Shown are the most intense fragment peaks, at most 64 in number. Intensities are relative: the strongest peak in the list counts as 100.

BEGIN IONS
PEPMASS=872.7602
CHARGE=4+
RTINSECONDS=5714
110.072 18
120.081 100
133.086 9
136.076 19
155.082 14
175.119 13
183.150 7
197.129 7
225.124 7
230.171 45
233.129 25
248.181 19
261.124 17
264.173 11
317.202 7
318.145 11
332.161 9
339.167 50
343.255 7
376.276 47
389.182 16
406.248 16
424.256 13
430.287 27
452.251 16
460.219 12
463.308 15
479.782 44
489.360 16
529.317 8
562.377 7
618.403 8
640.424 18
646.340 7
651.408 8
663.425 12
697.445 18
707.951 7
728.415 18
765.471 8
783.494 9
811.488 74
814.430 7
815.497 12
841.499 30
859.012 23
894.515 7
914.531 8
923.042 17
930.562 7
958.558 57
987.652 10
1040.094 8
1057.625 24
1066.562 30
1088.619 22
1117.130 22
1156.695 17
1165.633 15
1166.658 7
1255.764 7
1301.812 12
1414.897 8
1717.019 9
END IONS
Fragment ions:
376.276	y(1) +K[TMT6plex]
987.652	y(6)
1301.812	y(9) +NTV
651.408	y(9)(2+)
1414.897	y(10) +L
707.951	y(10)(2+)
815.497	y(12)(2+) +SQ
1717.019	y(13) +S
859.012	y(13)(2+)
923.042	y(14)(2+) +Q
1040.094	y(16)(2+) +YA
1088.619	y(17)(2+) +P
1117.130	y(18)(2+) +G
1166.658	y(19)(2+) +V
317.202	b(1) +[TMT6plex]-S
430.287	b(2) +L
640.424	b(4) +PL
697.445	b(5) +G
811.488	b(6) +N
958.558	b(7) +F
1057.625	b(8) +V
1156.695	b(9) +V
1255.764	b(10) +V
914.531	y(14)-17(2+)
783.494	a(6)
930.562	a(7)
155.082	internal-GP
233.129	internal-PY-28
261.124	internal-PY
318.145	internal-GPY
332.161	internal-PYA
389.182	internal-GPYA
460.219	internal-PYAQ
120.081	F immonium
136.076	Y immonium
230.171	tag ion
Top candidate: [TMT6plex]-SLPLGNFVVVGPYAQSSQLNTVLQTLRK[TMT6plex] (very strong, 98%)
Modifications: a TMT 6/10/11-plex tag on the N-terminus and a TMT 6/10/11-plex tag on K28 | Elemental formula: C153[13C]8H265N39[15N]2O44 | Calculated mass: 3486.9968 Da | Precursor mass error: +4.3 ppm | Intensity explained: 64% | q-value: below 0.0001 | Precursor neutral mass: 3487.012 Da | Stretches of unproven order: P3-L4, Y13-A14, S17-Q18, N20-V22, L23-R27
Another precursor seems to contribute: [TMT6plex]-DVVNAIPYQAIQQGLLTVSK[TMT6plex] (3+), giving y(2) 463.308, y(3) 562.377, y(4) 663.425, b(5) 728.415, b(6) 841.499

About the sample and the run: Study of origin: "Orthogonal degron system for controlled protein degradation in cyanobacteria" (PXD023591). The sample derives from Synechococcus elongatus PCC 7942 = FACHB-805. Sample conditions: strain: PCC 7942; method: TMT labelling, nanoLC-MS/MS Q Exactive HF-X, HCD DDA; mixed conditions: uninduced, 2 h induced, 4 h induced degron system (3 replicates each). The protease used was trypsin.